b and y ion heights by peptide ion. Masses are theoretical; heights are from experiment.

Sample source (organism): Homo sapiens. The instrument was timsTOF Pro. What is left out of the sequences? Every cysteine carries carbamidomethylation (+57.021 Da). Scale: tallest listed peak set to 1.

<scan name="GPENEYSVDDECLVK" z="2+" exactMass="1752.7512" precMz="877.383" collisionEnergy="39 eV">
<mz_array>876.3734 690.2729 284.1241 398.1670 1607.6530 777.3050 648.3385 1395.5005 991.4003 878.3924 763.3655 1064.4928 527.2096 977.4608 1227.5562 1508.5846</mz_array>
<intensity_array>1.000 0.558 0.527 0.478 0.344 0.339 0.335 0.335 0.295 0.281 0.232 0.232 0.183 0.183 0.179 0.049</intensity_array>
<label>"b8" "b6" "b3" "b4" "b14" "b7" "y5" "b12" "b9" "y7" "y6" "y9" "b5" "y8" "y10" "b13"</label>
</scan>

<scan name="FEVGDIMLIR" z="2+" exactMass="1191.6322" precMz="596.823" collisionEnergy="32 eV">
<mz_array>817.4600 916.5284 645.4116 532.3276 277.1183 1045.5710 433.2082 401.2871 760.4386 548.2351 792.3597</mz_array>
<intensity_array>1.000 0.862 0.356 0.271 0.263 0.227 0.204 0.168 0.133 0.099 0.083</intensity_array>
<label>"y7" "y8" "y5" "y4" "b2" "y9" "b4" "y3" "y6" "b5" "b7"</label>
</scan>

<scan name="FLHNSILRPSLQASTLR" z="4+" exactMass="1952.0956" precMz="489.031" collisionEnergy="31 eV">
<mz_array>476.2827 491.2851 547.3198 599.2936 778.4493 389.2507 398.2187 981.5629 621.3699 583.3275 788.4625 712.3777 825.4617 972.5472 1165.6477 288.2030 675.3784</mz_array>
<intensity_array>1.000 0.472 0.433 0.433 0.266 0.256 0.256 0.256 0.249 0.243 0.236 0.203 0.197 0.187 0.118 0.033 0.030</intensity_array>
<label>"y4" "b8^2" "y5" "b5" "y14^2" "y3" "b3" "b8" "y11^2" "b10^2" "y7" "b6" "b7" "y9" "b10" "y2" "y6"</label>
</scan>

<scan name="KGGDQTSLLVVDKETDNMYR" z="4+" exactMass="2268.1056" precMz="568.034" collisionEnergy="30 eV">
<mz_array>635.7902 799.3403 586.2560 735.8936 928.3829 685.3245 528.7426 338.1823 583.2657 1171.5048 358.1721 1056.4779 674.3104 698.2927 787.3945 741.8665 999.5469 1270.5732 469.2228 900.4785 486.2307 798.4085</mz_array>
<intensity_array>1.000 0.611 0.496 0.418 0.379 0.350 0.329 0.318 0.307 0.307 0.296 0.296 0.286 0.279 0.271 0.264 0.246 0.229 0.221 0.214 0.164 0.032</intensity_array>
<label>"y10^2" "y6" "y9^2" "b14^2" "y7" "y11^2" "y8^2" "y2" "y4" "y9" "b4" "y8" "b7" "y5" "b8" "y12^2" "b10" "y10" "y3" "b9" "b5" "y13^2"</label>
</scan>

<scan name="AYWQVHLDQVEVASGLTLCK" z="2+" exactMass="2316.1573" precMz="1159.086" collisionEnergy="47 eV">
<mz_array>849.4499 778.4128 421.1870 1240.6110 420.2275 521.2752 785.3729 549.2456 1176.6293 648.3140 1141.5425 634.3593 1013.4839 1369.6536 1669.8578 1532.7988 1419.7148 307.1435 1077.5609 898.4570 691.3807 1468.7219</mz_array>
<intensity_array>1.000 0.756 0.744 0.699 0.558 0.532 0.526 0.519 0.461 0.449 0.436 0.423 0.423 0.410 0.308 0.269 0.263 0.256 0.231 0.212 0.147 0.083</intensity_array>
<label>"y8" "y7" "b3" "b10" "y3" "y4" "b6" "b4" "y11" "b5" "b9" "y5" "b8" "b11" "y15" "y14" "y13" "y2" "y10" "b7" "y6" "b12"</label>
</scan>

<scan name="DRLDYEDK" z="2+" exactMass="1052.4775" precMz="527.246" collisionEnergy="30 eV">
<mz_array>782.3567 385.2194 500.2463 663.3097 391.1823 554.2457 907.3792 792.3522</mz_array>
<intensity_array>1.000 0.990 0.952 0.815 0.748 0.602 0.573 0.543</intensity_array>
<label>"y6" "b3" "b4" "b5" "y3" "y4" "b7" "b6"</label>
</scan>

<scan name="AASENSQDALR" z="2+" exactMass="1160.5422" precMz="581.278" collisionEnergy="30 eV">
<mz_array>474.2671 803.4006 689.3577 1019.4752 987.4378 602.3256 932.4432</mz_array>
<intensity_array>1.000 0.829 0.800 0.752 0.733 0.724 0.552</intensity_array>
<label>"y4" "y7" "y6" "y9" "b10" "y5" "y8"</label>
</scan>

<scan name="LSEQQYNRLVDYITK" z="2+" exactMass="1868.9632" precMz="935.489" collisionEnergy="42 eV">
<mz_array>201.1234 524.3079 863.3893 738.4033 1019.4905 851.4873 1412.7533 458.2245</mz_array>
<intensity_array>1.000 0.667 0.529 0.438 0.392 0.366 0.261 0.157</intensity_array>
<label>"b2" "y4" "b7" "y6" "b8" "y7" "y11" "b4"</label>
</scan>

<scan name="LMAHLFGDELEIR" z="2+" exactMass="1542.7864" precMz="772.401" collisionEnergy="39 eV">
<mz_array>566.3119 659.3723 978.4891 530.3297 1014.4713 770.4018 831.4207 1299.6692 713.3803 774.3992 885.4287 453.2278 1127.5554 1091.5731</mz_array>
<intensity_array>1.000 0.474 0.413 0.393 0.382 0.307 0.293 0.293 0.273 0.225 0.205 0.157 0.119 0.078</intensity_array>
<label>"b5" "y5" "y8" "y4" "b9" "b7" "y7" "y11" "b6" "y6" "b8" "b4" "b10" "y9"</label>
</scan>

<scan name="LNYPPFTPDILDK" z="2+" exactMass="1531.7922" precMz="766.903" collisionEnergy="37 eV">
<mz_array>801.4352 700.3876 1045.5564 1142.6093 833.4192 948.5037 262.1397 391.1976 488.3079 732.3715 603.3348 1305.6725 930.4720 1386.6940 228.1343 585.3031 375.2238 488.2504 1045.4989</mz_array>
<intensity_array>1.000 0.960 0.831 0.715 0.616 0.373 0.342 0.328 0.328 0.297 0.274 0.274 0.266 0.263 0.249 0.237 0.175 0.138 0.085</intensity_array>
<label>"y7" "y6" "y9" "y10" "b7" "y8" "y2" "b3" "y4" "b6" "y5" "y11" "b8" "b12" "b2" "b5" "y3" "b4" "b9"</label>
</scan>

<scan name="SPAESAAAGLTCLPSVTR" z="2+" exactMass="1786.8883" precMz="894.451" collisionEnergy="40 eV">
<mz_array>614.2780 742.3366 543.2409 472.2038 956.4683 672.4039 1403.7311 1229.5830 559.3198 933.4822 385.1718 685.3151 1103.5878 1046.5663 1316.6991 1174.6249 855.4207 832.4346 1245.6620 1116.4990</mz_array>
<intensity_array>1.000 0.899 0.835 0.798 0.752 0.743 0.743 0.707 0.697 0.679 0.624 0.596 0.532 0.523 0.440 0.431 0.404 0.385 0.303 0.083</intensity_array>
<label>"b7" "b9" "b6" "b5" "b11" "y6" "y14" "b13" "y5" "y8" "b4" "b8" "y10" "y9" "y13" "y11" "b10" "y7" "y12" "b12"</label>
</scan>